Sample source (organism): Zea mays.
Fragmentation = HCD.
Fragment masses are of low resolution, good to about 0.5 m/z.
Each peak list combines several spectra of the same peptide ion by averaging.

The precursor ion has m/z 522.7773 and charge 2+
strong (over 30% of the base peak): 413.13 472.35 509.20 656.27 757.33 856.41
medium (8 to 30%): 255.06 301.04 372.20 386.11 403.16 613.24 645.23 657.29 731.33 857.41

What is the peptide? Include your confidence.
- TSVTFHQPK (0.99)

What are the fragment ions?
372.20 -> y3, 509.20 -> y4, 255.06 -> y4^2+, 656.27 -> y5, 757.33 -> y6, 856.41 -> y7, 472.35 -> y8^2+, 645.23 -> a6, 657.29 -> y5 M+1, 857.41 -> y7 M+1

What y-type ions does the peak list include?
y3, y4, y5, y6, y7 and y8.